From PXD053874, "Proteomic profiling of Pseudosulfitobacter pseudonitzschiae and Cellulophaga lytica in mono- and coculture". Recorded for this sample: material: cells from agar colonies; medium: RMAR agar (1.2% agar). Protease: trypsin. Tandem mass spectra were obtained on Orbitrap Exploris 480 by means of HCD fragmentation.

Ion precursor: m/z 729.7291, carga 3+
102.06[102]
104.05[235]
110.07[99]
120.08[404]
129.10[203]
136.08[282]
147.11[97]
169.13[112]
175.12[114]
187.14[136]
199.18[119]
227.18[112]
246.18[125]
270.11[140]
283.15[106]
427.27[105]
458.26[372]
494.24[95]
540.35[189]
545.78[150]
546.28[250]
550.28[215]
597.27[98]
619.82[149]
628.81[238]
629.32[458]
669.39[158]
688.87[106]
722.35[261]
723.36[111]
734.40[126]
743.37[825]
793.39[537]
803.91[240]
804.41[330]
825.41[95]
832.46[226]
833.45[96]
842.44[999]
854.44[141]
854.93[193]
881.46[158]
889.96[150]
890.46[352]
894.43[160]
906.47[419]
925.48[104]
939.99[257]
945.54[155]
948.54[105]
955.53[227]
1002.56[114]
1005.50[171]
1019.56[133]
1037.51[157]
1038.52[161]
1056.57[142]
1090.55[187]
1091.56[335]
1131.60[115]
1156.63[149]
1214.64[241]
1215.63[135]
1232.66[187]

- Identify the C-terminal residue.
  Lysine, written K.

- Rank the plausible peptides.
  {"ANKLIEYLGETIVNGNPDVK": "high"}

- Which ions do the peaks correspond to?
  102.06,imm E
129.10,y1-H2O
136.08,imm Y
147.11,y1
246.18,y2
427.27,b4
458.26,y4
540.35,b5
629.32,y6
669.39,b6
743.37,y7
825.41,y8-NH3
832.46,b7
842.44,y8
945.54,b8
955.53,y9
1002.56,b9
1056.57,y10
1131.60,b10
1214.64,b11-H2O
1215.63,b11-NH3
1232.66,b11

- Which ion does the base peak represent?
  mz=842.44; ion=y8; description=the last 8 residues (VNGNPDVK), charge 1+